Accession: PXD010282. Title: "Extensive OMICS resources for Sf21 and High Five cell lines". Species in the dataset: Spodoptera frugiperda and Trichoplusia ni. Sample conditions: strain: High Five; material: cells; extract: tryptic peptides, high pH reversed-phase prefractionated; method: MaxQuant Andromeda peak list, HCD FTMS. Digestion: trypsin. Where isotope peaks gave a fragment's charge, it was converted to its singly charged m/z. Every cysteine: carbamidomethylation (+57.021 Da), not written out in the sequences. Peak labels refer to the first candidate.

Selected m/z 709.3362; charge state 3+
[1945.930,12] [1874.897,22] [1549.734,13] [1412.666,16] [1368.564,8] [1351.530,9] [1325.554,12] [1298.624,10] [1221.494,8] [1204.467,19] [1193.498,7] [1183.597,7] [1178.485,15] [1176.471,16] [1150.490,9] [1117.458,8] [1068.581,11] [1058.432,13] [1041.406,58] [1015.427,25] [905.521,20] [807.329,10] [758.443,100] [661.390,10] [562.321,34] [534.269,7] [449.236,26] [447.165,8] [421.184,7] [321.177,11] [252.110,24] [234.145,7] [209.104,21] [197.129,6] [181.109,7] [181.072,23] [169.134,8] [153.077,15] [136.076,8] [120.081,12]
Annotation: 120.08 is immonium F | 136.08 is immonium Y | 153.08 is a1 | 169.13 is PV-CO internal | 181.07 is b1 | 197.13 is PV internal | 234.15 is y2 | 252.11 is b2 | 321.18 is y3 | 449.24 is y5 | 562.32 is y6 | 661.39 is y7 | 758.44 is y8 | 1041.41 is b9-NH3 | 1058.43 is b9 | 1068.58 is y10 | 1183.60 is y11 | 1193.50 is a10 | 1204.47 is b10-NH3 | 1221.49 is b10 | 1298.62 is y12 | 1351.53 is b11-NH3 | 1368.56 is b11 | 1412.67 is y13 | 1549.73 is y14 | 1874.90 is y17 | 1945.93 is y18
Sequence: [+43.0058]-HAPDIHNDDYFPVLGASSK (low)